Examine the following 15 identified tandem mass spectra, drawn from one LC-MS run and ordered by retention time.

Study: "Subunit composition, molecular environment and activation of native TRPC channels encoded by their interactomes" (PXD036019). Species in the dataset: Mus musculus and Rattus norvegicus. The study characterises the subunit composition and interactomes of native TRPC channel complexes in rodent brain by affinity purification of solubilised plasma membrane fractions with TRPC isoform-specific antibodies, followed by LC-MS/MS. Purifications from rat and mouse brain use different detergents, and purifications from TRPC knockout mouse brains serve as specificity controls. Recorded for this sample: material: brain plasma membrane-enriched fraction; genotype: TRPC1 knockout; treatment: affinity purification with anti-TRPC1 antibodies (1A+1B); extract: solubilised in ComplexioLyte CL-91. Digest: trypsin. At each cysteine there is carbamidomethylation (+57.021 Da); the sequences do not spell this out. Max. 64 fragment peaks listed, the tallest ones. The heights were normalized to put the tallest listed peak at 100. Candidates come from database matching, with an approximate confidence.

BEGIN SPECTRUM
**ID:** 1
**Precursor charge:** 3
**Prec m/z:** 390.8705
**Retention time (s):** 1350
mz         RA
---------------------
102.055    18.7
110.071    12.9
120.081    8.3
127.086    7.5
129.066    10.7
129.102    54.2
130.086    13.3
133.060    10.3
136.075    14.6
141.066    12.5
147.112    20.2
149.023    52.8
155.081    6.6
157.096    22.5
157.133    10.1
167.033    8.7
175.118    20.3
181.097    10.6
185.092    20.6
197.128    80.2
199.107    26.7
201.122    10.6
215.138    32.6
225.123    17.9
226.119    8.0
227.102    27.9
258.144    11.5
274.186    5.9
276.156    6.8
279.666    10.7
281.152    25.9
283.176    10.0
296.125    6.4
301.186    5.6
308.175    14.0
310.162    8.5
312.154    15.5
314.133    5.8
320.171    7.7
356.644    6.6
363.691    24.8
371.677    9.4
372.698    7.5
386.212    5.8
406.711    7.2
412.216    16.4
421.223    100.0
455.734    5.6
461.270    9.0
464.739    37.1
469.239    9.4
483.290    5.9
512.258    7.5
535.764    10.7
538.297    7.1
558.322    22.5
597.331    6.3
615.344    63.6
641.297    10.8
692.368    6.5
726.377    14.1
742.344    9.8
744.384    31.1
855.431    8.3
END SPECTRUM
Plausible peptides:
1. ELSPEGPGKEK (confidence 99%)
Cleavages seen: 8 of 10
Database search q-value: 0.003
Observed mass: 1169.590 Da
Identified fragments:
ion	m/z
y8(2+)	421.223
y6	615.344
y1-18	129.102
y9(2+)	464.739
a2	215.138
y7	744.384
int(PE)	227.102
int(PE-28)	199.107
y8(3+)	281.152
y7-18(2+)	363.691
int(SP-28)	157.096
y5	558.322
int(SP)	185.092
y1	147.112
a1	102.055
b2-18	225.123
y8-18(2+)	412.216
b3-18	312.154
y7-18	726.377
y6(2+)	308.175
y1-17	130.086
y2-18	258.144
y5(2+)	279.666
int(LS)	201.122
int(PGK)	283.176
y4	461.270
y9(3+)	310.162
y7(2+)	372.698
int(GP-28)	127.086
y2	276.156
int(GP)	155.081
int(SPE-18)	296.125
y6-18	597.331
int(SPE)	314.133
y9-18(2+)	455.734

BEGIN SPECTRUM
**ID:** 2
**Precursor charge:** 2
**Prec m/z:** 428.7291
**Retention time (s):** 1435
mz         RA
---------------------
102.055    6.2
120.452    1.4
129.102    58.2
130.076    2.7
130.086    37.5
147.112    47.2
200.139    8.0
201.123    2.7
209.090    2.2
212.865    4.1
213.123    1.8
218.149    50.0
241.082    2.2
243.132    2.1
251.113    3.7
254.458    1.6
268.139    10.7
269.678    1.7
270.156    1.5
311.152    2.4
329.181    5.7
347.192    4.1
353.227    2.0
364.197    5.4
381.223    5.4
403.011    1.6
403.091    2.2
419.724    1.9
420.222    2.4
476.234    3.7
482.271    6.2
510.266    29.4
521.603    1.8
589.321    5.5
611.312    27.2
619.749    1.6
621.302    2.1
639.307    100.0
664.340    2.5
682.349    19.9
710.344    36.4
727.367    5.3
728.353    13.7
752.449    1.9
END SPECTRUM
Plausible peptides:
1. [Gln->pyro-Glu]-QRLEEAK (confidence 99%)
Cleavages seen: 5 of 6
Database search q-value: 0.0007
Observed mass: 855.444 Da
Identified fragments:
ion	m/z
b5	639.307
y1-18	129.102
y2	218.149
y1	147.112
y1-17	130.086
b6	710.344
b4	510.266
a5	611.312
a6	682.349
b2	268.139
y2-18	200.139
a4	482.271
E immonium	102.055
y3-18	329.181
y5	589.321
b3-17	364.197
b3	381.223
y3	347.192
y4	476.234
b2-17	251.113
y2-17	201.123
b5-18(2+)	311.152
int(LE)	243.132
b5-18	621.302
a3	353.227
precursor-18(2+)	419.724

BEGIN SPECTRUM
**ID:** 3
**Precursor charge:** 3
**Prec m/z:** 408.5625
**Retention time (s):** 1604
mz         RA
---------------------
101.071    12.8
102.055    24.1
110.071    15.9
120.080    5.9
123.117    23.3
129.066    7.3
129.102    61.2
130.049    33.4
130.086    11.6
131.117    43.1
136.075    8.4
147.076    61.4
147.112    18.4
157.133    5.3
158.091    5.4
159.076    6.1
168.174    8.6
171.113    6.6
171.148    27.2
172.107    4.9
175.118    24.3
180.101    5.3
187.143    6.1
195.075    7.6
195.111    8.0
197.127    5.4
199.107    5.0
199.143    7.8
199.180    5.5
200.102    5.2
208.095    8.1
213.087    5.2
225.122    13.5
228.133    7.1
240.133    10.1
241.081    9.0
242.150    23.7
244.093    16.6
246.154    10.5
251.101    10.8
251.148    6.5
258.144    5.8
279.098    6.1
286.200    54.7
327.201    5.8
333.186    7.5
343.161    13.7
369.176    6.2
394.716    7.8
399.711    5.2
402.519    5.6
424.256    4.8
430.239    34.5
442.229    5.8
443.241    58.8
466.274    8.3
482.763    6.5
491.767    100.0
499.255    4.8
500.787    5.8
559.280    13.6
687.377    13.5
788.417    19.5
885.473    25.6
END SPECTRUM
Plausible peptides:
1. LQPPTKEPSAR (confidence 99%)
Cleavages seen: 9 of 10
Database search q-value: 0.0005
Species: Mus musculus
Observed mass: 1222.666 Da
Identified fragments:
ion	m/z
y9(2+)	491.767
y8(2+)	443.241
y4	430.239
y8	885.473
y1	175.118
E immonium	102.055
b2	242.150
y7	788.417
y5	559.280
b2-17	225.122
y6	687.377
Q immonium	101.071
y2	246.154
y7(2+)	394.716
y3	333.186
y9-18(2+)	482.763
int(PTK)	327.201
int(KEPS)	442.229
y1-17	158.091
int(PPTK)	424.256

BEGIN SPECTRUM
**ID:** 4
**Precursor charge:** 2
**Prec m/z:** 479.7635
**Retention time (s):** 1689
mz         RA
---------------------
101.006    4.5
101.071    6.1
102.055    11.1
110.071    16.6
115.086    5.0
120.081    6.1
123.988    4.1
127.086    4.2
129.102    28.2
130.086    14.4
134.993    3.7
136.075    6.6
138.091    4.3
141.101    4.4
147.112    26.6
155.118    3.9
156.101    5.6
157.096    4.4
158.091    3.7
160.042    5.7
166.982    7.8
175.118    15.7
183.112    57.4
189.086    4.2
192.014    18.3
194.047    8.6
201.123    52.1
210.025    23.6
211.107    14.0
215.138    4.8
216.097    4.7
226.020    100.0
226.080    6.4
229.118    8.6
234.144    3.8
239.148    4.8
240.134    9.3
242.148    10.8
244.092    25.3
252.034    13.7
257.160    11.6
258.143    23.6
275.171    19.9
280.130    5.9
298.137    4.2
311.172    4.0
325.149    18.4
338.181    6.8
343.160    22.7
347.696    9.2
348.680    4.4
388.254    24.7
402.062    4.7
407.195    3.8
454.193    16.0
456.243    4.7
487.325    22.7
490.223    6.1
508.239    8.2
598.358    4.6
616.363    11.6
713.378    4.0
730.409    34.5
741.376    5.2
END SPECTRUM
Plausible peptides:
1. EVNEVIQK (confidence 99%)
Cleavages seen: 6 of 7
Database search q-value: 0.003
Observed mass: 957.512 Da
Identified fragments:
ion	m/z
a2	201.123
y6	730.409
y1-18	129.102
y1	147.112
y3	388.254
y2-17	258.143
y4	487.325
b3	343.160
y2	275.171
b3-18	325.149
b4-18	454.193
y1-17	130.086
b2-18	211.107
y2-18	257.160
y5	616.363
a1	102.055
b2	229.118
Q immonium	101.071
int(NEVI)	456.243
y5-18	598.358
y6-17	713.378

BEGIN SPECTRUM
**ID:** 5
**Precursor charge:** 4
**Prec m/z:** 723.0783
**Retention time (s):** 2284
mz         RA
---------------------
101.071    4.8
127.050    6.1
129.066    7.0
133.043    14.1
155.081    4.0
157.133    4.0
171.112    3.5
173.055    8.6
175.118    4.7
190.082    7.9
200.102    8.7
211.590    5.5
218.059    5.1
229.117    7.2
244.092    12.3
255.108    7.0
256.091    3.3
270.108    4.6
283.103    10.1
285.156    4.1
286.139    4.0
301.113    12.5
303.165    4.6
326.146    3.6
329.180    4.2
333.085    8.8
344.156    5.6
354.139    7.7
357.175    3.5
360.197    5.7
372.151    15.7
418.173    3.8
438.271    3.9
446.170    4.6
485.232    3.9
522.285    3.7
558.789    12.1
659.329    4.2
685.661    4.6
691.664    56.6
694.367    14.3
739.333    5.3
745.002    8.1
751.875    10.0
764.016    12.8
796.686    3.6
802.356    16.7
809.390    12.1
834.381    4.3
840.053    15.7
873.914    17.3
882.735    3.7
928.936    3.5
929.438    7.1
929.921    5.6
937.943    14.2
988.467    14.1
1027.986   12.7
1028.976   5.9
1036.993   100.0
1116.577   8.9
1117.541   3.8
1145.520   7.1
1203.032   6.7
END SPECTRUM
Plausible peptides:
1. GDAGALDGCPTQEDDTKDREVAVEGQR (confidence 99%)
Cleavages seen: 17 of 26
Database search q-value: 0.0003
Species: Mus musculus
Observed mass: 2888.284 Da
Identified fragments:
ion	m/z
y18(2+)	1036.993
y18(3+)	691.664
y15(2+)	873.914
y21(3+)	802.356
y22(3+)	840.053
b5	372.151
y12(2+)	694.367
y16(2+)	937.943
C(cam) immonium	133.043
y17(2+)	988.467
y20(3+)	764.016
y18-18(2+)	1027.986
b4	301.113
b3	244.092
y14(2+)	809.390
b4-18	283.103
y13(2+)	751.875
int(DGC)	333.085
int(AGA)	200.102
b2	173.055
y19(3+)	745.002
b5-18	354.139
int(LD)	229.117
y20(2+)	1145.520
y16-17(2+)	929.438
int(AG)	129.066
y21(2+)	1203.032
y3	360.197
a5	344.156
int(GC)	218.059
Q immonium	101.071
y1	175.118
int(LDGC)	446.170
int(LDG)	286.139
b6	485.232
y9(2+)	522.285
y24(3+)	882.735
int(GALD)	357.175
int(VA)	171.112
y16-18(2+)	928.936

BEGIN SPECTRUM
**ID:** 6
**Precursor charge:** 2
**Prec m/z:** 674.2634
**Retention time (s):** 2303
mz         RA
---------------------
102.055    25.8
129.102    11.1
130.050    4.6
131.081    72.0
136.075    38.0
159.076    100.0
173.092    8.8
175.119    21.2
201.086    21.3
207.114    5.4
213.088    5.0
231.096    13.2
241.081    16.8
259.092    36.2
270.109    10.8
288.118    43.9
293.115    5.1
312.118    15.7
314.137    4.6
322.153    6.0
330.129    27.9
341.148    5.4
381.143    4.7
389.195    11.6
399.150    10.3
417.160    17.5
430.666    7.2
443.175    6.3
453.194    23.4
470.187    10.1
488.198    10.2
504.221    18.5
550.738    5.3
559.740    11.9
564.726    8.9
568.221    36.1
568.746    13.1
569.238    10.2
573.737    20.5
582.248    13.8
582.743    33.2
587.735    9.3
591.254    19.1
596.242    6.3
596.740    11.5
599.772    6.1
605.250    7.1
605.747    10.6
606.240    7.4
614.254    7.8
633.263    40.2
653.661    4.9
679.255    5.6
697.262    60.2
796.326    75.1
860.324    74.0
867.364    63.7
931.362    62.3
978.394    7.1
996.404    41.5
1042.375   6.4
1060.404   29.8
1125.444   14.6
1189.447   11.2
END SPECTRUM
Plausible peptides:
1. SAEEAYEDMM[Oxidation]R (confidence 95%)
2. SAEEAYEDM[Oxidation]MR (confidence 5%)
Cleavages seen: 9 of 10
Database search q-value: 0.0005
Observed mass: 1346.512 Da
Identified fragments (first sequence):
ion	m/z
b2	159.076
y6-64	796.326
y6	860.324
a2	131.081
y7-64	867.364
y7	931.362
y5	697.262
b3	288.118
y8-64	996.404
y5-64	633.263
Y immonium	136.075
int(EE)	259.092
y4	568.221
y8	1060.404
int(AEE)	330.129
E immonium	102.055
y3	453.194
int(AE)	201.086
y1	175.119
y4-64	504.221
b4	417.160
int(EE-18)	241.081
int(AEE-18)	312.118
y9-64	1125.444
int(EE-28)	231.096
y3-64	389.195
y9	1189.447
b3-18	270.109
b4-18	399.150
b5	488.198
b5-18	470.187
int(AE-28)	173.092
y6(2+)	430.666
y2	322.153
y5-18	679.255
int(YE)	293.115

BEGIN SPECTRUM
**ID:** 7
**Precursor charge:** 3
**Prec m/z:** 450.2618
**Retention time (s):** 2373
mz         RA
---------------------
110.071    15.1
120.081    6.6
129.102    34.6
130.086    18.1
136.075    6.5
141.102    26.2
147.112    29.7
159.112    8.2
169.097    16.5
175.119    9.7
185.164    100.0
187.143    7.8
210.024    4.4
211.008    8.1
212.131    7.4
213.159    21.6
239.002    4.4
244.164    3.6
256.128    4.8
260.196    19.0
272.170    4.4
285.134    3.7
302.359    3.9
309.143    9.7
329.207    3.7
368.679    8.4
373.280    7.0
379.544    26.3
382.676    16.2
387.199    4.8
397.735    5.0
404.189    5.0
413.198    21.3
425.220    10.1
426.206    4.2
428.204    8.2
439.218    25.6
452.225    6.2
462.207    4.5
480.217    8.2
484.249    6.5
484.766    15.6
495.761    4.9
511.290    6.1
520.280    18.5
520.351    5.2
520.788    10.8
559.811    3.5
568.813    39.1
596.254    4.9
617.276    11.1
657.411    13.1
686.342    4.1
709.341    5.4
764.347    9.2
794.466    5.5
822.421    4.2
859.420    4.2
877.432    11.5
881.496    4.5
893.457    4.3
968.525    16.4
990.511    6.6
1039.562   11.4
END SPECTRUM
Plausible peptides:
1. IVPASSHHFLLK (confidence 99%)
Cleavages seen: 10 of 11
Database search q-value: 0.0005
Species: Mus musculus
Observed mass: 1347.764 Da
Identified fragments:
ion	m/z
a2	185.164
y10(2+)	568.813
y1-18	129.102
y1	147.112
y10(3+)	379.544
int(PA-28)	141.102
b2	213.159
y2	260.196
y9(2+)	520.280
y1-17	130.086
int(PA)	169.097
y8	968.525
y8(2+)	484.766
H immonium	110.071
y5	657.411
y9	1039.562
int(PASSHH)	617.276
y9(2+)+i	520.788
int(PASSH)	480.217
y3(2+)	187.143
y3	373.280
F immonium	120.081
y6	794.466
y4	520.351
y6(2+)	397.735
int(PAS)	256.128
y7	881.496
y5(2+)	329.207
int(HF)	285.134
y10-18(2+)	559.811

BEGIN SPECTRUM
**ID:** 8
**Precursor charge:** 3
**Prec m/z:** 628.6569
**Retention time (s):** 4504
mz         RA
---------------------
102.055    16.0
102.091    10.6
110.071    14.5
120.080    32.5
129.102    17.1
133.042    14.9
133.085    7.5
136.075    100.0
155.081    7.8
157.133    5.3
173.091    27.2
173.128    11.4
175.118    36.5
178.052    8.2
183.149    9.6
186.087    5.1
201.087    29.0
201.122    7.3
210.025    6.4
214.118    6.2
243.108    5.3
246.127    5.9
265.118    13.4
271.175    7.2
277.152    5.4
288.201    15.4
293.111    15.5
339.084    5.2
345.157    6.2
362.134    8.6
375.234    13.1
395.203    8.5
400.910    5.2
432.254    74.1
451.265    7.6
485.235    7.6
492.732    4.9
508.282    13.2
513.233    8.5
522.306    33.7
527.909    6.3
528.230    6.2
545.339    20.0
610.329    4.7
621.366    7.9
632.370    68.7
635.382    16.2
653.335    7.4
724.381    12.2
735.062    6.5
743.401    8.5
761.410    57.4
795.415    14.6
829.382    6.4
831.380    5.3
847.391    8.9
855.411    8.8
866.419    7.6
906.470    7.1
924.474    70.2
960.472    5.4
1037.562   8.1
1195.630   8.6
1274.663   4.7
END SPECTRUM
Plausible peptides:
1. AEVNAGFSAIYESIGSLR (confidence 99%)
Cleavages seen: 12 of 17
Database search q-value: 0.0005
Species: Mus musculus
Observed mass: 1882.949 Da
Identified fragments:
ion	m/z
Y immonium	136.075
y4	432.254
y8	924.474
y6	632.370
y7	761.410
y1	175.118
F immonium	120.080
b2	201.087
a2	173.091
y5	545.339
E immonium	102.055
int(YE)	293.111
y2	288.201
int(YE-28)	265.118
y3	375.234
int(SI-28)	173.128
b9	847.391
y11	1195.630
y7-18	743.401
y9	1037.562
b5	485.235
int(SI)	201.122
y2-17	271.175
y8-18	906.470
b9-18	829.382
int(VN)	214.118
int(IY)	277.152
b10	960.472
int(NAG)	243.108
int(NA)	186.087

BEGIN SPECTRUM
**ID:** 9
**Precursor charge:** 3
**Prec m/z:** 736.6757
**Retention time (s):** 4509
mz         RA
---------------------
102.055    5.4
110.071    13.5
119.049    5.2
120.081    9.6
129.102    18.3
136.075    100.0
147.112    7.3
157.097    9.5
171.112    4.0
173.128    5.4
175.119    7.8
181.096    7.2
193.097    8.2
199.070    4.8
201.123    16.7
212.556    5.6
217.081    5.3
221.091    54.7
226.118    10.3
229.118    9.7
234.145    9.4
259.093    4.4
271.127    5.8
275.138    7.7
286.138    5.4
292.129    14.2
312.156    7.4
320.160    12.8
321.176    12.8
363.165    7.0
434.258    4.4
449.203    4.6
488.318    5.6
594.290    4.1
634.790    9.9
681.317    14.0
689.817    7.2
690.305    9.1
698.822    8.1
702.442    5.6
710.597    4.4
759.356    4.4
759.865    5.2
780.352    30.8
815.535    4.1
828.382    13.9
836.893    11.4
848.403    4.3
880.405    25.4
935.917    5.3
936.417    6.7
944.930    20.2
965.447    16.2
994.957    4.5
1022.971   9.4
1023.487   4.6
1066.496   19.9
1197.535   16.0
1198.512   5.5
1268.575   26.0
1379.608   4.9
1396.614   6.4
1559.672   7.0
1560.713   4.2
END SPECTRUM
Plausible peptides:
1. YGVESIYQAMTHFSCLSSK (confidence 99%)
Cleavages seen: 18 of 18
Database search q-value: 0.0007
Observed mass: 2207.005 Da
Identified fragments:
ion	m/z
Y immonium	136.075
b2	221.091
y13(2+)	780.352
y11	1268.575
y15(2+)	880.405
y16(2+)	944.930
y9	1066.496
y1-18	129.102
int(SI)	201.123
y8	965.447
y10	1197.535
int(YQ)	292.129
y6	681.317
y7	828.382
H immonium	110.071
b3	320.160
y3	321.176
y14(2+)	836.893
y11(2+)	634.790
int(VE)	229.118
F immonium	120.081
int(GV)	157.097
y18(2+)	1022.971
y2	234.145
y12-17(2+)	690.305
a2	193.097
y12(2+)	698.822
y1	147.112
y12-18(2+)	689.817
int(YQA)	363.165
y16-17(2+)	936.417
int(GVE)	286.138
E immonium	102.055
int(SI-28)	173.128
b16-17(2+)	935.917
int(ES)	217.081
y12-17	1379.608
int(ES-18)	199.070
b4	449.203
y18(2+)+i	1023.487
y4	434.258
y5	594.290

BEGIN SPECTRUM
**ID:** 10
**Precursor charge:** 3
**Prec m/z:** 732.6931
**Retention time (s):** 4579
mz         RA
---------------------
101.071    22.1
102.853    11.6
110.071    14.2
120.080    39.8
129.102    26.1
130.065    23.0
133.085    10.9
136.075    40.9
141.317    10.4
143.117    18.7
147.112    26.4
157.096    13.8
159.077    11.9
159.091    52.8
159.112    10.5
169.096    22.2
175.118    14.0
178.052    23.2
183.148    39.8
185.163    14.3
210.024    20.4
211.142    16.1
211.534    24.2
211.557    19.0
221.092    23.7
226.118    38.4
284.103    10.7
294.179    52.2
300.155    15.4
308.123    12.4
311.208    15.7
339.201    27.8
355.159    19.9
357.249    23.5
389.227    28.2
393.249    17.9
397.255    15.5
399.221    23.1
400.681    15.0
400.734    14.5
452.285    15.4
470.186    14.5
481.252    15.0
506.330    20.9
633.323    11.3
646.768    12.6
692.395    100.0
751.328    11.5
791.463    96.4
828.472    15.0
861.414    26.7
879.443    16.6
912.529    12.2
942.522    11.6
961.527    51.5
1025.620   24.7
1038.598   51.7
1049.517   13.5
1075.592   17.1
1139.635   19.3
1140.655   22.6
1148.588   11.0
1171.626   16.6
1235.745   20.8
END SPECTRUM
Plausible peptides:
1. YGSPQEDGTWNGLVGELVFK (confidence 90%)
Cleavages seen: 8 of 19
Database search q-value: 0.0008
Observed mass: 2195.057 Da
Identified fragments:
ion	m/z
y6	692.395
y7	791.463
W immonium	159.091
y2	294.179
Y immonium	136.075
F immonium	120.080
y1	147.112
y1-18	129.102
b2	221.092
int(LVGE)	399.221
Q immonium	101.071
y4	506.330
int(PQE)	355.159
y3	393.249
int(GEL)	300.155
int(PQED)	470.186
b3	308.123
Probable second peptide in the scan: SREIFLSQPILLELEAPLK/3 at m/z 732.76, with y3 357.249, b5 633.323, y8 912.529, y9 1025.620, y11 1235.745

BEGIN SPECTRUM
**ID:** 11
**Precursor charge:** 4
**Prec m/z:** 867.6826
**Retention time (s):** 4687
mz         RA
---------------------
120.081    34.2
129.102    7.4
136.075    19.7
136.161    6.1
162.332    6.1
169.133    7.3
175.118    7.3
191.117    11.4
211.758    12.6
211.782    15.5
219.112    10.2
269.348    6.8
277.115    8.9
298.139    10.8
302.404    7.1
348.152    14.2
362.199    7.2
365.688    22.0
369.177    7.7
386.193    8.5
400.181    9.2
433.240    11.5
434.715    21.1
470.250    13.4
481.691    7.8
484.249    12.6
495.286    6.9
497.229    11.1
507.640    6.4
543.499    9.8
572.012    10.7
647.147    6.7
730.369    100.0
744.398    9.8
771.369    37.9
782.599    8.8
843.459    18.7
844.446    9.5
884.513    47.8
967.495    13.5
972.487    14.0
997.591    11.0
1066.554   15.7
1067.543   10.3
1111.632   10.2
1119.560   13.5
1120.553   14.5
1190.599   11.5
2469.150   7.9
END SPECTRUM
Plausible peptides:
1. SAIRDNNPVVM[Oxidation]LENELM[Oxidation]YGVAFELPAEAQSK (confidence 90%)
Cleavages seen: 11 of 30
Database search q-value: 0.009
Species: Mus musculus
Observed mass: 3466.701 Da
Identified fragments:
ion	m/z
y7	730.369
b7	771.369
F immonium	120.081
y7(2+)	365.688
b8(2+)	434.715
Y immonium	136.075
y8	843.459
b10	1066.554
y10+i	1120.553
int(AFE)	348.152
y9	972.487
b9	967.495
y10	1119.560
b9(2+)	484.249
y11	1190.599
y4	433.240
int(AF-28)	191.117
int(PAEAQ)	497.229
int(PAE)	298.139
b10+i	1067.543
int(AF)	219.112
int(AEAQ)	400.181
int(FE)	277.115
b7(2+)	386.193
int(PAEA)	369.177
y1-18	129.102
y3	362.199

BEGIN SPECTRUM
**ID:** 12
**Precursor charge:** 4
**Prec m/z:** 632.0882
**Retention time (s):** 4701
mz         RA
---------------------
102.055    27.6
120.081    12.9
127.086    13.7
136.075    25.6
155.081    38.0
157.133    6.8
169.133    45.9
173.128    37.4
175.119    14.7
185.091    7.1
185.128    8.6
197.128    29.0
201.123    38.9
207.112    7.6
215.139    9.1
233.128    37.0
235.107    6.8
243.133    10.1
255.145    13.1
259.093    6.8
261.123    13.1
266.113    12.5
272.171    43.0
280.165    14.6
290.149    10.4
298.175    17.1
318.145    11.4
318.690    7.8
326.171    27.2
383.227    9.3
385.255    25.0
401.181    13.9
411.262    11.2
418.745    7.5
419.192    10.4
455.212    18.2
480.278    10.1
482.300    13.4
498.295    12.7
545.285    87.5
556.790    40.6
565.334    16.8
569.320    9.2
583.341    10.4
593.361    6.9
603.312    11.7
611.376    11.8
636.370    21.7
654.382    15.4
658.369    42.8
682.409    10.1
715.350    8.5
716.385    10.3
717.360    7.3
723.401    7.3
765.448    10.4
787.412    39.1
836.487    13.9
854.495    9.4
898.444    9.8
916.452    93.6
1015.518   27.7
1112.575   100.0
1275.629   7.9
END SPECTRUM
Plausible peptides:
1. LSPSLLATALEGPYPVEEICLPR (confidence 99%)
Cleavages seen: 16 of 22
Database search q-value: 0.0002
Observed mass: 2524.324 Da
Identified fragments:
ion	m/z
y9	1112.575
y7	916.452
y4	545.285
int(PV-28)	169.133
y2	272.171
y5	658.369
y9(2+)	556.790
y6	787.412
b2	201.123
int(GP)	155.081
a2	173.128
int(PY-28)	233.128
int(PV)	197.128
y8	1015.518
E immonium	102.055
int(PVE)	326.171
Y immonium	136.075
y3	385.255
int(PVEE)	455.212
b3	298.175
y1	175.119
b3-18	280.165
b9-18	836.487
int(GP-28)	127.086
int(PSLLA)	482.300
y2-17	255.145
int(PY)	261.123
b5	498.295
b6	611.376
int(GPY)	318.145
int(PSLL)	411.262
int(PSLLAT)	583.341
b8-18	765.448
int(LE)	243.133
b7	682.409
b5-18	480.278
y7-18	898.444
b9	854.495
int(LE-28)	215.139
int(LA)	185.128
y10	1275.629
int(SP)	185.091
b6-18	593.361
int(LA-28)	157.133
int(EE)	259.093

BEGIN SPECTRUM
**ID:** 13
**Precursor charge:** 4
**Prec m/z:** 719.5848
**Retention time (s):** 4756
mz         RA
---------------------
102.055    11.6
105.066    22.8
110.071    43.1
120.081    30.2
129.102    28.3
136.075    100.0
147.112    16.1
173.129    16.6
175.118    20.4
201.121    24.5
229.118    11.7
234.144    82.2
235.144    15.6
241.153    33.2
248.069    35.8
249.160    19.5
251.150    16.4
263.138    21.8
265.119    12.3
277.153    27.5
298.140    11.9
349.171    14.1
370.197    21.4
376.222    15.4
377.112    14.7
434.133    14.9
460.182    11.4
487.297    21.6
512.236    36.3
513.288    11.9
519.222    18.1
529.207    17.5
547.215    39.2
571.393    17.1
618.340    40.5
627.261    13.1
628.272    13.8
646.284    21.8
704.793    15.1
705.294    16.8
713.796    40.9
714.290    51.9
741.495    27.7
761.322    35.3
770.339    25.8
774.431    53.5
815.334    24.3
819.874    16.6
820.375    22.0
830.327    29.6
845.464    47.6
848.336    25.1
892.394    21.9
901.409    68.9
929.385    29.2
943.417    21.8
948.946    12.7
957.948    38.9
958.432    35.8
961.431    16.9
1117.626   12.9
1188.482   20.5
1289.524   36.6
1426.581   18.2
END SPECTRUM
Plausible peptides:
1. SCEGLVDSLLYVIHTCVNTSDYDSK (confidence 99%)
Cleavages seen: 21 of 24
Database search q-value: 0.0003
Observed mass: 2874.310 Da
Identified fragments:
ion	m/z
Y immonium	136.075
y2	234.144
y15(2+)	901.409
y6	714.290
H immonium	110.071
y12(2+)	713.796
b5	547.215
y16(2+)	957.948
y11	1289.524
y4	512.236
b2	248.069
b8-18	830.327
y8	929.385
y1-18	129.102
int(LY)	277.153
y13(2+)	770.339
b8	848.336
int(SL)	201.121
y7	815.334
y14(2+)+i	820.375
y15-18(2+)	892.394
b6	646.284
b9-18	943.417
int(YV)	263.138
y10	1188.482
int(LY-28)	249.160
y12	1426.581
a5	519.222
b5-18	529.207
b9	961.431
y12-18(2+)+i	705.294
y14(2+)	819.874
int(SL-28)	173.129
int(IH)	251.150
y1	147.112
int(YV-28)	235.144
int(LYV)	376.222
y12-18(2+)	704.793
b4	434.133
b3	377.112
y3	349.171
b6-18	628.272
y5	627.261
y16-18(2+)	948.946
int(YVIH)	513.288
E immonium	102.055
int(CEGL)	460.182

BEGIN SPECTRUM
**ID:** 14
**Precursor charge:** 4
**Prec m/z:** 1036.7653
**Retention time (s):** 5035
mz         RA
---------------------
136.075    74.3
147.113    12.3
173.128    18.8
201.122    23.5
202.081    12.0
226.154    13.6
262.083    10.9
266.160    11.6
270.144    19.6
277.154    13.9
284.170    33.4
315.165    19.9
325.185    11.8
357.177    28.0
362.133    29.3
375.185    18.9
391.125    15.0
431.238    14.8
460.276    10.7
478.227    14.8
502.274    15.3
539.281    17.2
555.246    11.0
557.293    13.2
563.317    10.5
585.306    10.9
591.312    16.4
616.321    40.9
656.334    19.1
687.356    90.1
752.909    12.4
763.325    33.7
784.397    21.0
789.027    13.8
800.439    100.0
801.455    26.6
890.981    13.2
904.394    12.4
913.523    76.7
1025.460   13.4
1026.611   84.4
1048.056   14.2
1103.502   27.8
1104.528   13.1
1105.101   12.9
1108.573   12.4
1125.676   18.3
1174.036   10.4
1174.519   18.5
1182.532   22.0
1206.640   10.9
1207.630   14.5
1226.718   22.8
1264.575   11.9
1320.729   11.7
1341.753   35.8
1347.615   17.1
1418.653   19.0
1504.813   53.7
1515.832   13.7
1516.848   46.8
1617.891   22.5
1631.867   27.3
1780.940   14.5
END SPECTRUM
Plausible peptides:
1. ISSSLCDPKDPFAQNM[Oxidation]EISNLYIYDTVLLLANAFHK (confidence 99%)
Cleavages seen: 23 of 35
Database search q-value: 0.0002
Species: Mus musculus
Observed mass: 4143.032 Da
Identified fragments:
ion	m/z
y7	800.439
y6	687.356
y9	1026.611
y8	913.523
Y immonium	136.075
y13	1504.813
y5	616.321
y12	1341.753
b7	763.325
y2	284.170
b4-18	357.177
b10	1103.502
y7+i	801.455
b2	201.122
y11	1226.718
y14	1617.891
b21(2+)	1182.532
int(ISN)	315.165
b3-18	270.144
int(PKDPFA)	656.334
b13	1418.653
b4	375.185
a2	173.128
b21-17(2+)+i	1174.519
y10	1125.676
b12	1347.615
y4	502.274
int(NM[Oxidation]E)	391.125
int(SNLY)	478.227
y3	431.238
y15	1780.940
y18(2+)	1048.056
int(LY)	277.154
int(PK)	226.154
b18(2+)	1025.460
y15(2+)	890.981
b16(2+)	904.394
y13(2+)	752.909
y1	147.113
int(SN)	202.081
y2-18	266.160
int(YIYD)	555.246
int(PKDPF)	585.306
int(NM[Oxidation])	262.083
b21-17(2+)	1174.036

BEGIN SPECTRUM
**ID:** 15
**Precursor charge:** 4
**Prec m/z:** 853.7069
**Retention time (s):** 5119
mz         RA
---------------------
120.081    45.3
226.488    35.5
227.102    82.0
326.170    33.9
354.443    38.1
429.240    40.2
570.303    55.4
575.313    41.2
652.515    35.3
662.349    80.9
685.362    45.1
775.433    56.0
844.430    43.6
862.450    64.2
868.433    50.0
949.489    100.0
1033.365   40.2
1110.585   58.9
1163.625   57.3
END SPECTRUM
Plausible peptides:
1. IQEAQLANPEVPLGSAEQFLLTLSSISELSAR (confidence 90%)
Cleavages seen: 8 of 31
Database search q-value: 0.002
Observed mass: 3410.798 Da
Identified fragments:
ion	m/z
y9	949.489
int(PE)	227.102
y6	662.349
y8	862.450
y11	1163.625
y7	775.433
b5	570.303
b8	868.433
F immonium	120.081
y8-18	844.430
y5	575.313
y4-17	429.240
int(PEV)	326.170